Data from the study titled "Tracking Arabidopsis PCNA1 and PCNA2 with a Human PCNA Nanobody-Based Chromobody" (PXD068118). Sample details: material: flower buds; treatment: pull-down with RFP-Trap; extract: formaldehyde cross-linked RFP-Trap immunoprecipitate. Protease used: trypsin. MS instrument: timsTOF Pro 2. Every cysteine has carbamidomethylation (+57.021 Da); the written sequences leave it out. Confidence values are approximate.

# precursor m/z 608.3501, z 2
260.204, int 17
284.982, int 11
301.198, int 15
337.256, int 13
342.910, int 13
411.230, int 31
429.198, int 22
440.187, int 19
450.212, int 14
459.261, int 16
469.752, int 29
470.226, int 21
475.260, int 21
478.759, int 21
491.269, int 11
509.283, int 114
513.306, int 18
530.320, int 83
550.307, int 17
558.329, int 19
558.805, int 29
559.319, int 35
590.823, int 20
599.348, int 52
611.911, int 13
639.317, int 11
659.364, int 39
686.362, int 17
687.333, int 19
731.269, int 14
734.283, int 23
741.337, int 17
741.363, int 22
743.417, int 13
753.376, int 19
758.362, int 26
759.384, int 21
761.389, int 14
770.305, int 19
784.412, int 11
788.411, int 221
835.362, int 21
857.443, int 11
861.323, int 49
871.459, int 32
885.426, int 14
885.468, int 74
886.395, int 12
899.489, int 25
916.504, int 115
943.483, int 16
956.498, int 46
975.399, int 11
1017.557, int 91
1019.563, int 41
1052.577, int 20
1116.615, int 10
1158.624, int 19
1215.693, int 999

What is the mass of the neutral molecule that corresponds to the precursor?
That works out to 1214.686 Da: (m/z − 1.00728) × 2.

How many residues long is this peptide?
Residues: 11.

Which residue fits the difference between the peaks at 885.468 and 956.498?
The two peaks differ by 71.030; this matches alanine (A), residue mass 71.037.

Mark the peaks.
530.320 y5, 659.364 y6, 788.411 y7, 916.504 y8, 1017.557 y9, 509.283 y9 2+, 1116.615 y10, 558.805 y10 2+, 686.362 b6, 885.468 b8, 956.498 b9, 478.759 b9 2+, 513.306 y5-NH3, 899.489 y8-NH3, 550.307 y10-NH3 2+, 469.752 b9-H2O 2+, 1052.577 b10-NH3, 599.348 p-H2O 2+, 1215.693 p

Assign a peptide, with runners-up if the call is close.
VVTKEEAQAIK - 0.99